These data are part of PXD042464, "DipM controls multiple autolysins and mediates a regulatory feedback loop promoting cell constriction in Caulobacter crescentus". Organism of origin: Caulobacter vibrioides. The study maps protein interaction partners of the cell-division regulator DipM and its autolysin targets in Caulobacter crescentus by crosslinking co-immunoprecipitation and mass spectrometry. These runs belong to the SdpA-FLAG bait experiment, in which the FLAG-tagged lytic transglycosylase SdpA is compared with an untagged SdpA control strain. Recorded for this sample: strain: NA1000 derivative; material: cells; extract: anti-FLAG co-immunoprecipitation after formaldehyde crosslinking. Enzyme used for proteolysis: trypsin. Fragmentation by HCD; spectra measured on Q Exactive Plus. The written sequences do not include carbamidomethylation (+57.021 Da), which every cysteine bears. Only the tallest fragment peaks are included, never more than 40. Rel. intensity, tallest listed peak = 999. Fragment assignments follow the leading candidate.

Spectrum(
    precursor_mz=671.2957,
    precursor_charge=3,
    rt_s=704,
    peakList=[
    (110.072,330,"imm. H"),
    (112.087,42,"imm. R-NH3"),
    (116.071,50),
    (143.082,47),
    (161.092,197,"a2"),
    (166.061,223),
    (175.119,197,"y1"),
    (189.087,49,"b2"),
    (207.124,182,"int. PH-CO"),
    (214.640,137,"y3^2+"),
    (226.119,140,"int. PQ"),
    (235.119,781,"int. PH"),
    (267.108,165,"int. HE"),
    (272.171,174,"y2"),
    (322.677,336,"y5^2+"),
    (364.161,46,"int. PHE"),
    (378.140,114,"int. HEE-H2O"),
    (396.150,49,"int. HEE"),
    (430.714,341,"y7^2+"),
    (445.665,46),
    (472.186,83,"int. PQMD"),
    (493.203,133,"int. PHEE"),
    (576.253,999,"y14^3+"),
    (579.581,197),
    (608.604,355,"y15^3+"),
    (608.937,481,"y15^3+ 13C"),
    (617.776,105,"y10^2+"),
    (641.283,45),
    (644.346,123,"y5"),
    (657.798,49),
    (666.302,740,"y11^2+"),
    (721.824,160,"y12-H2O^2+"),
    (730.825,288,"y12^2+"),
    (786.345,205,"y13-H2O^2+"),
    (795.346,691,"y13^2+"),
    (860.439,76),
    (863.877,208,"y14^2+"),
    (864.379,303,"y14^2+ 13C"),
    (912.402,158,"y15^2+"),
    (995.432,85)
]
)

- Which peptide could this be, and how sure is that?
  TSPHEEPQMDTDSERPR (confident, 99%)